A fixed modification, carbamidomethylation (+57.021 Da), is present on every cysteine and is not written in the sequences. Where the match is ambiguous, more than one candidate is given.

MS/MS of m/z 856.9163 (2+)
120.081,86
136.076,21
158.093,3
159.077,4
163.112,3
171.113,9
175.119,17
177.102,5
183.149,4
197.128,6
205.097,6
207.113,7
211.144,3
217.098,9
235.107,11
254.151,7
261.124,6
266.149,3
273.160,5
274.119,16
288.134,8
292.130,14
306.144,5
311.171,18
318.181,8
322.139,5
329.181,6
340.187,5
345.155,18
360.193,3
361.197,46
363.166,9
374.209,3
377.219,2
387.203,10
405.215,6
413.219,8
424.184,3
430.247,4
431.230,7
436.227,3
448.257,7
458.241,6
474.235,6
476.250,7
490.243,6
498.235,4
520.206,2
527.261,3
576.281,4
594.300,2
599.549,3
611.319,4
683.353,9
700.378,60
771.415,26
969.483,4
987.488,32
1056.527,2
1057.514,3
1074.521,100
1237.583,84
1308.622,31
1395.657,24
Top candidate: LGFSAYSESAPLEWR, probability 99%
Modified residues: none
Chemical formula: C79H113N19O24
Mass error: -1.5 ppm
Intensity explained: 84%
Cleavages seen: 11 of 14
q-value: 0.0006
Explained peaks:
120.081,86 = F immonium
136.076,21 = Y immonium
158.093,3 = y1-NH3
159.077,4 = internal SA
163.112,3 = unknown
171.113,9 = b2
175.119,17 = y1
177.102,5 = internal GF-CO
183.149,4 = internal PL-CO
197.128,6 = unknown
205.097,6 = internal GF
207.113,7 = internal FS-CO
211.144,3 = internal PL
217.098,9 = internal FS-H2O
235.107,11 = internal FS
254.151,7 = unknown
261.124,6 = unknown
266.149,3 = unknown
273.160,5 = unknown
274.119,16 = internal GFS-H2O
288.134,8 = internal FSA-H2O
292.130,14 = internal GFS
306.144,5 = internal FSA
311.171,18 = unknown
318.181,8 = b3
322.139,5 = internal SAY
329.181,6 = unknown
340.187,5 = internal PLE
345.155,18 = unknown
360.193,3 = unknown
361.197,46 = y2
363.166,9 = internal GFSA
374.209,3 = unknown
377.219,2 = a4
387.203,10 = b4-H2O
405.215,6 = b4
413.219,8 = unknown
424.184,3 = unknown
430.247,4 = unknown
431.230,7 = unknown
436.227,3 = unknown
448.257,7 = a5
458.241,6 = b5-H2O
474.235,6 = unknown
476.250,7 = b5
490.243,6 = y3
498.235,4 = unknown
520.206,2 = unknown
527.261,3 = unknown
576.281,4 = unknown
594.300,2 = unknown
599.549,3 = unknown
611.319,4 = unknown
683.353,9 = y5-NH3
700.378,60 = y5
771.415,26 = y6
969.483,4 = y8-H2O
987.488,32 = y8
1056.527,2 = unknown
1057.514,3 = unknown
1074.521,100 = y9
1237.583,84 = y10
1308.622,31 = y11
1395.657,24 = y12

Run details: Origin (species): Synechococcus elongatus PCC 7942 = FACHB-805. The sample: strain: PCC 7942; material: cells; genotype: sucrose export strain (CscB-SPS); extract: streptavidin-enriched biotinylated proteins; comparison: RpaA-APEX2 bait versus parent strain without fusion. The peptides result from digestion with trypsin. The data come from Q Exactive. Where isotope peaks gave a fragment's charge, it was converted to its singly charged m/z.